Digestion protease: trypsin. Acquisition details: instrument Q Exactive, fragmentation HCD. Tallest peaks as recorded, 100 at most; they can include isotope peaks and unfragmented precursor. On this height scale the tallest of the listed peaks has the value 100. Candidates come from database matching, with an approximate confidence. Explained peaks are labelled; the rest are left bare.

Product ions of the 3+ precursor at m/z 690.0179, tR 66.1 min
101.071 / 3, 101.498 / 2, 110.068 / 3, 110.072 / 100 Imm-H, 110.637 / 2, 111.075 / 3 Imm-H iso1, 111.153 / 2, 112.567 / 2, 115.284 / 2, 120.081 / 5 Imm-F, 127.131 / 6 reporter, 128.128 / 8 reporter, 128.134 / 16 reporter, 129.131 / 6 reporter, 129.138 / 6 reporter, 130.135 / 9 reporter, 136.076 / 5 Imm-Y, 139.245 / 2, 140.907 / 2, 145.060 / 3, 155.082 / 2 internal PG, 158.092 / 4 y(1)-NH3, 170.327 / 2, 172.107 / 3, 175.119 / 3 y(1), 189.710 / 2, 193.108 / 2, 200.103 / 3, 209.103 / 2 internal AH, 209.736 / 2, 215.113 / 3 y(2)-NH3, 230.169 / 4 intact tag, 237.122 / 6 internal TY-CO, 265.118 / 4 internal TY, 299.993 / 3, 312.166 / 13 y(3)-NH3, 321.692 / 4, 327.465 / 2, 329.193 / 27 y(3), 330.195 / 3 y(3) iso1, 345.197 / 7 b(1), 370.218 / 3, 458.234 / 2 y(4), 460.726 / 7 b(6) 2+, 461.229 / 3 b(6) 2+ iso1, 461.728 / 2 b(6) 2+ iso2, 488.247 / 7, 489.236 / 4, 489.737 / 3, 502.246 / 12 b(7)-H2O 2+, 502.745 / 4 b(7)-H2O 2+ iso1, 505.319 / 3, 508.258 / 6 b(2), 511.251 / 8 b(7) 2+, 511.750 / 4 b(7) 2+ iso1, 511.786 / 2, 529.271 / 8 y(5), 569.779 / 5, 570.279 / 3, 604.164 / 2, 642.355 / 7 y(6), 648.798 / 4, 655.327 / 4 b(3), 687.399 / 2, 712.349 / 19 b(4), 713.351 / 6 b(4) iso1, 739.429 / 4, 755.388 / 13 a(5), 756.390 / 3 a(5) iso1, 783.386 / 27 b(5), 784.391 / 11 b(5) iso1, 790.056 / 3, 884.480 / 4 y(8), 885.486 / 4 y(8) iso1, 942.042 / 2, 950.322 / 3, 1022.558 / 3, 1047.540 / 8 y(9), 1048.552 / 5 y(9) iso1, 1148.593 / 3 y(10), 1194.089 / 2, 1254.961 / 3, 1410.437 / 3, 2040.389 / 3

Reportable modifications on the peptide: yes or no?
Yes, it has a TMT 6/10/11-plex tag on the N-terminus.

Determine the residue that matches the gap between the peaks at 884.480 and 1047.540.
The distance between the peaks is 163.060, which fits the residue mass of tyrosine (Y), 163.063.

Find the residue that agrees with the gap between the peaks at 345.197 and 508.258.
Gap: 163.061 | Match: tyrosine (Y) | Residue mass: 163.063

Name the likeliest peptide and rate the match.
1. (+229.16)-DYFGAHTYELLAEPGR	0.99

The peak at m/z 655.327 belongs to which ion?
Ion b(3) is the peak at m/z 655.327: the first 3 residues (DYF), charge 1+.

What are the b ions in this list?
b1, b2, b3, b4, b5, b6 and b7.

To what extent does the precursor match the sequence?
A theoretical m/z of 690.0161 puts the error at +2.6 ppm.

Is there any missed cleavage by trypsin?
No missed sites.